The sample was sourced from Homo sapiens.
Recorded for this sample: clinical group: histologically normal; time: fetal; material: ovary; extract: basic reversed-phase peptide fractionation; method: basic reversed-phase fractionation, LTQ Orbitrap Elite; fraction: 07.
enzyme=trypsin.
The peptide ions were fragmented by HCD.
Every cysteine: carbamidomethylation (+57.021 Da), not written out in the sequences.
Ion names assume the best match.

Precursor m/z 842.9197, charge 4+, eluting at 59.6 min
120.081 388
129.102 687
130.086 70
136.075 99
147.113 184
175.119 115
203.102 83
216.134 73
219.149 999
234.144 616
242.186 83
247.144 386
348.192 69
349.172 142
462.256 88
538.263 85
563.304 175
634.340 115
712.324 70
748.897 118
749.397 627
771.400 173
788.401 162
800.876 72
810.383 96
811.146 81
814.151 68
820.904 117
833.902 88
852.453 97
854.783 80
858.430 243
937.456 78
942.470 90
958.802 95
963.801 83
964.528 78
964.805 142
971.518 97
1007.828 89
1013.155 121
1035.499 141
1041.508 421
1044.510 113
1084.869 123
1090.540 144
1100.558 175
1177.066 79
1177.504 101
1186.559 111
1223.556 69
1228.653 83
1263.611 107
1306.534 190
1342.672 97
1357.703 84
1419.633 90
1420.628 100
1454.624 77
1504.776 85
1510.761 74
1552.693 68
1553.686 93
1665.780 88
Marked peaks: 147.11 [y1 +K], 234.14 [y2 +S], 349.17 [y3 +D], 462.26 [y4 +I], 563.30 [y5 +T], 634.34 [y6 +A], 771.40 [y7 +H], 858.43 [y8 +S], 971.52 [y9 +L], 1100.56 [y10 +E], 1228.65 [y11 +K], 1357.70 [y12 +E], 1504.78 [y13 +F], 788.40 [y14 2+ +A], 852.45 [y15 2+ +K], 964.81 [y26 3+], 1007.83 [y27 3+ +E], 1041.51 [y28 3+ +T], 1090.54 [y29 3+ +F], 247.14 [b2 +VF], 348.19 [b3 +T], 1223.56 [b11], 712.32 [b13 2+ +AE], 1552.69 [b14 +E], 1510.76 [b27 2+], 129.10 [y1-H2O], 130.09 [y1-NH3], 216.13 [y2-H2O], 219.15 [a2], 242.19 [int. IK], 120.08 [imm(F)], 1553.69 [b14 13C]
Best candidate: VFTESEDRTASAEEIKAFEKELSHATIDSK (very strong)
PTMs: none | Elemental formula: C145H230N38O54 | Monoisotopic mass: 3367.6420 Da | Intensity explained: 64% | Protein: Phospholipase A-2-activating protein (PLAA, Q9Y263) | Organism: Homo sapiens | Residues the ladder does not order: S5-S11, A12-E13